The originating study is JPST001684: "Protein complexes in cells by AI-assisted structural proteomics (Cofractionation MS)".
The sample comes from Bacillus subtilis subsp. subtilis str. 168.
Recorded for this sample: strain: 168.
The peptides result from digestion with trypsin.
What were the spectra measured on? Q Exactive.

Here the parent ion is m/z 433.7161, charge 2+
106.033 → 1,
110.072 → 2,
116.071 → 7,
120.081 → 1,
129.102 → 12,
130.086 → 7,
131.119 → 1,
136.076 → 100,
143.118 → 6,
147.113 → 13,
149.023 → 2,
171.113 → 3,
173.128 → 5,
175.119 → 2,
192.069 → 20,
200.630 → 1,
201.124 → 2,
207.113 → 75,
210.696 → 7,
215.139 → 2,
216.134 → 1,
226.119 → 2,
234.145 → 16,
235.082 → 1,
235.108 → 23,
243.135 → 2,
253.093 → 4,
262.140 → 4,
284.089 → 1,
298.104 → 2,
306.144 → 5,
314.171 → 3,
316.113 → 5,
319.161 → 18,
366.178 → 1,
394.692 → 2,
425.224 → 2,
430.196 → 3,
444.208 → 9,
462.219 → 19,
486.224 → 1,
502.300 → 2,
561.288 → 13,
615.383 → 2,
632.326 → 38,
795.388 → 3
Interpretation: AYAVE[+14.0157]GDK
Probability: 0.90
Molecular formula: C38H59N9O14
Calculated mass: 865.4181 Da
Precursor error: -0.6 ppm
Matched intensity: 80%
Protein match: GTP cyclohydrolase 1 type 2 homolog (yqfO, P54472)
Organism: Bacillus subtilis
Observed mass: 865.418 Da
Stretches of unproven order: none
Fragment matches: 147.113 = y1 +K, 262.140 = y2 +D, 319.161 = y3 +G, 462.219 = y4 +E[+14.0157], 561.288 = y5 +V, 632.326 = y6 +A, 795.388 = y7 +Y, 235.108 = b2 +AY, 306.144 = b3 +A, 129.102 = y1-H2O, 130.086 = y1-NH3, 444.208 = y4-H2O, 207.113 = a2, 143.118 = internal AV-CO, 171.113 = internal AV, 215.139 = internal VE[+14.0157]-CO, 243.135 = internal VE[+14.0157], 298.104 = internal E[+14.0157]GD-H2O, 314.171 = internal AVE[+14.0157], 316.113 = internal E[+14.0157]GD, 136.076 = Y immonium